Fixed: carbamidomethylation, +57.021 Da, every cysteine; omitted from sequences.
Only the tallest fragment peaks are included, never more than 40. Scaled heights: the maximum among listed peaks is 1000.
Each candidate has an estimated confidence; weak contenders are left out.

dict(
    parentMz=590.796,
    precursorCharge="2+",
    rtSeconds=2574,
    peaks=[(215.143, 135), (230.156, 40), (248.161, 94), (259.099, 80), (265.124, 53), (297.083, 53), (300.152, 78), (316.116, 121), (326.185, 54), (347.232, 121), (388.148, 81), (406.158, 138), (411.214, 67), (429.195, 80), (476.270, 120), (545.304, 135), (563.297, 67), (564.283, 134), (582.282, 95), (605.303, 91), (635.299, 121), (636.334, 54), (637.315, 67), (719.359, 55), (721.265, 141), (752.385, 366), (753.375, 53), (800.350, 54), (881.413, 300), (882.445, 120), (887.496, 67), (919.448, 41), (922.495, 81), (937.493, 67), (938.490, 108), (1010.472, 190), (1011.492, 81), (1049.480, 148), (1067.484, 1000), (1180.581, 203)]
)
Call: IGEEFEEVTK (fairly confident, 90%)
Chemical formula: C52H81N11O20; Matched intensity: 56%; Backbone bonds with an ion: 8 of 9; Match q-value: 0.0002; Observed mass: 1179.577 Da
Ions assigned:
248.161 → y2+
347.232 → y3+
476.270 → y4+
605.303 → y5+
752.385 → y6+
881.413 → y7+
1010.472 → y8+
1067.484 → y9+
300.152 → b3+
429.195 → b4+
1049.480 → y9-H2O+
582.282 → precursor-NH3++
388.148 → internal EEF-H2O
406.158 → internal EEF

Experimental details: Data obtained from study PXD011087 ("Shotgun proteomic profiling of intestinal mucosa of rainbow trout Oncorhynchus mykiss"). Derived from Oncorhynchus mykiss. Recorded for this sample: material: posterior intestinal mucosa; treatment: mock exposure (sterile tryptic soya broth); time: 3 days post exposure; extract: FASP tryptic digest. The protease used was trypsin. What were the spectra measured on? TripleTOF 5600.